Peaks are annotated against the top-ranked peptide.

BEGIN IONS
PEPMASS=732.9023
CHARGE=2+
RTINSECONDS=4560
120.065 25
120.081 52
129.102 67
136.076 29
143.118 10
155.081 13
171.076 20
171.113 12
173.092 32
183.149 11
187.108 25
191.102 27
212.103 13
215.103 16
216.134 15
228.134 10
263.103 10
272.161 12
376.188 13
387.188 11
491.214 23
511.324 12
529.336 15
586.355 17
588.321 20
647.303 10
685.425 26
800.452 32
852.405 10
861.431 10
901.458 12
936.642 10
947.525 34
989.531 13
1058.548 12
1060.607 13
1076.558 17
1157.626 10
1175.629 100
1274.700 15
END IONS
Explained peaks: y1 +T 120.065; y2 +A 191.102; b2 +VS 187.108; b5 +KTL 529.336; b6 +G 586.355; b7 +V 685.425; b8 +D 800.452; b9 +F 947.525; b10 +I 1060.607; b11 +D 1175.629; b11++ 588.321; b12 +V 1274.700; y2-H2O 173.092; y3-H2O 272.161; y4-H2O 387.188; y8-H2O 861.431; b5-H2O 511.324; b11-H2O 1157.626; internal LG-CO 143.118; internal LG 171.113; internal VD 215.103; internal SK 216.134; internal DF 263.103; internal DFI 376.188; internal DFID 491.214; immonium F 120.081
Match: VSKTLGVDFIDVAT (prob. 99%)
Modifications: none
Monoisotopic mass: 1463.7872 Da
Mass error: +2.0 ppm
Share of listed intensity explained: 71%
Cleavages seen: 10 of 13
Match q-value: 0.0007
From protein: Carbamoyl-phosphate synthase [ammonia], mitochondrial (CPS1, P31327)
Organism: Homo sapiens

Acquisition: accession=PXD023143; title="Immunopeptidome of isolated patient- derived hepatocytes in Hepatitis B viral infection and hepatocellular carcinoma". The biological source of the sample is Homo sapiens. Sample conditions: extract: HLA-I bound peptides (immunoprecipitation). Enzyme field: none; sample not digested. Spectra were acquired by HCD fragmentation; the instrument was Orbitrap Fusion Lumos.